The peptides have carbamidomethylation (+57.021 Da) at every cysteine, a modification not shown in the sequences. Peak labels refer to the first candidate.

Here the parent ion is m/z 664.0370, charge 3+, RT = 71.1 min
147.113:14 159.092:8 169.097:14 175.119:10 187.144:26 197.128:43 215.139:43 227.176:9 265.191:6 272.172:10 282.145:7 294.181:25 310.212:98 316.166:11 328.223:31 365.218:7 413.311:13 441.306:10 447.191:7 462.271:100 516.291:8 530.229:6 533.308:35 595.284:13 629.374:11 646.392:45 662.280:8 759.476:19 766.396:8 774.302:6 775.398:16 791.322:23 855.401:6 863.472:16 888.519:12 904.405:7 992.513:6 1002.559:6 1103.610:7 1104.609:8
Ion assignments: 147.113 y1+; 169.097 internal AP; 187.144 a2+; 197.128 b2-H2O+; 215.139 b2+; 227.176 internal LI; 294.181 y2+; 310.212 b3-H2O+; 316.166 internal PAF; 328.223 b3+; 365.218 y3+; 413.311 a4+; 441.306 b4+; 447.191 internal PTTM(+15.99); 462.271 y4+; 533.308 y5+; 646.392 y6+; 662.280 internal PTTM(+15.99)TN; 759.476 y7+; 766.396 y14-H2O++; 775.398 y14++; 888.519 y8+; 1002.559 y9+; 1103.610 y10+; 1104.609 y10+ isotope
Top candidate: ITLIPTTM(+15.99)TNELLAPAFK
Confidence in the match: 99%
Mods: oxidation on M8; Calculated mass: 1989.0857 Da; Error: +1.8 ppm; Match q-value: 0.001

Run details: Proteolysis: trypsin. Spectra from Q Exactive HF.